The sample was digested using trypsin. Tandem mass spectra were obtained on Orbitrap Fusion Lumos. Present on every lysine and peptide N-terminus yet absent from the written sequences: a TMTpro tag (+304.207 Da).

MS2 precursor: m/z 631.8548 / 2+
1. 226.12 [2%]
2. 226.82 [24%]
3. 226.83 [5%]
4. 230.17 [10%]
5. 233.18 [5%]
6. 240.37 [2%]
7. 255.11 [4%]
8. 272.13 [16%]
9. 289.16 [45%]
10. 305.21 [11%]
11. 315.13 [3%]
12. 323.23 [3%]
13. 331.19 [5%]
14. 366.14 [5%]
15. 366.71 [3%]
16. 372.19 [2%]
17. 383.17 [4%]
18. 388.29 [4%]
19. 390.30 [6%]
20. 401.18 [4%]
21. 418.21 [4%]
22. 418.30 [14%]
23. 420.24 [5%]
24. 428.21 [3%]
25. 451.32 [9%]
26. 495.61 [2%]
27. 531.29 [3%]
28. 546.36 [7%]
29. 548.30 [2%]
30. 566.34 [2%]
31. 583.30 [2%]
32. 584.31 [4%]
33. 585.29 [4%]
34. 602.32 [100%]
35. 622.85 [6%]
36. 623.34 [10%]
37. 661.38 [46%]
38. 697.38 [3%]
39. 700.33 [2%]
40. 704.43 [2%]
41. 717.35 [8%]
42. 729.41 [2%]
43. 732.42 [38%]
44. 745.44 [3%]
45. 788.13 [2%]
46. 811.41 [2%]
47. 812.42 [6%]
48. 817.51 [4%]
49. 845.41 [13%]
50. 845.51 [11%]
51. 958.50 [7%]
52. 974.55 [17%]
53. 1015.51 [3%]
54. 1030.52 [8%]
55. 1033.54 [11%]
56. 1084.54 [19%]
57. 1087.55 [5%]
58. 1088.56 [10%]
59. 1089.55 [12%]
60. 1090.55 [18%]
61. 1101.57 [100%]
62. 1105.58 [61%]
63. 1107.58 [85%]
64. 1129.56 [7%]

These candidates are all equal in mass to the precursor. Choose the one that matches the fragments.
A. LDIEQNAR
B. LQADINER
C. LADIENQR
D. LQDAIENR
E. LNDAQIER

(D)
Ion matches (b and y): 2 for A, 8 for B, 2 for C, 12 for D and 2 for E.

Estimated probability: 0.99
Fragment assignments: 272.13 [y2-NH3], 289.16 [y2], 305.21 [tag ion], 315.13 [QDA internal], 390.30 [a1], 401.18 [y3-NH3], 418.21 [y3], 418.30 [b1], 428.21 [QDAI internal], 531.29 [y4], 546.36 [b2], 584.31 [y5-H2O], 585.29 [y5-NH3], 602.32 [y5], 622.85 [prec-H2O++], 623.34 [prec-NH3++], 661.38 [b3], 700.33 [y6-NH3], 704.43 [a4], 717.35 [y6], 732.42 [b4], 817.51 [a5], 845.41 [y7], 845.51 [b5], 974.55 [b6]